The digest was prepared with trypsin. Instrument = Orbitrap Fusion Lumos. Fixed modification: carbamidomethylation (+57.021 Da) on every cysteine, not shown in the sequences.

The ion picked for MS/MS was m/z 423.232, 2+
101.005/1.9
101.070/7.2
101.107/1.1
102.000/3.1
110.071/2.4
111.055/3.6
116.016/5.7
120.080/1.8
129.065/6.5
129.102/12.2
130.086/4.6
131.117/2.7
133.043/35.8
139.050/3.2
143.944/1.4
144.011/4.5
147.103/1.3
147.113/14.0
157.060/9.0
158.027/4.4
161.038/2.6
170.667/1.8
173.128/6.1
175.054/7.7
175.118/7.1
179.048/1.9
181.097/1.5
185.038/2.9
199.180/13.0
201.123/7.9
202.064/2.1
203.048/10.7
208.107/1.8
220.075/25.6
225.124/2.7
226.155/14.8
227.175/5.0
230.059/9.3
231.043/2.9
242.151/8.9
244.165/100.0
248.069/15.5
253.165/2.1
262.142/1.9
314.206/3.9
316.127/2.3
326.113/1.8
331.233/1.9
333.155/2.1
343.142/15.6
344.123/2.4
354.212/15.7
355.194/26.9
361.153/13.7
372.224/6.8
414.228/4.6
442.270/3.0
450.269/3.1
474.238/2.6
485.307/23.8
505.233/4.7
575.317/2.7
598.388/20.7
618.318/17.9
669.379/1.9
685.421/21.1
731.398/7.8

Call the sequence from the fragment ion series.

The precursor appears at m/z 423.232 with charge 2+; its neutral mass is 844.449 Da.

y ions: C-terminus first, starting mass water plus a proton (19.018):
y1 147.113: +128.095 = K
y2 244.165: +97.052 = P
y3 372.224: +128.059 = Q
y4 485.307: +113.083 = L/I
y5 598.388: +113.081 = L/I
y6 685.421: +87.033 = S
Subtracting the last y ion from MH+: 160.04 = C(+57.02)

Series: b; read from: N-terminus; start: a proton (1.007):
b2 248.069: +247.062 = possibly C(+57.02) + S (order not shown)
b3 361.153: +113.084 = L/I
b4 474.238: +113.085 = L/I
The whole peptide (MH+ - H2O) lies 353.21 above the last b ion, matching an unread stretch

Peptide: CSLLQPK | calculated mass: 844.448 Da. The ladders do not distinguish L from I.

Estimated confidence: 0.99
Ions assigned: {"imm(Q)": 101.070, "imm(K)": 101.107, "y1-H2O": 129.102, "y1-NH3": 130.086, "a1": 133.043, "y1": 147.113, "int(SL-CO)": 173.128, "int(LL-CO)": 199.180, "int(SL)": 201.123, "a2": 220.075, "y2-H2O": 226.155, "int(LL)": 227.175, "b2-H2O": 230.059, "int(LQ)": 242.151, "y2": 244.165, "b2": 248.069, "int(SLL)": 314.206, "a3": 333.155, "b3-H2O": 343.142, "y3-H2O": 354.212, "y3-NH3": 355.194, "b3": 361.153, "y3": 372.224, "parent-H2O 2+": 414.228, "b4": 474.238, "y4": 485.307, "y5": 598.388, "y6": 685.421}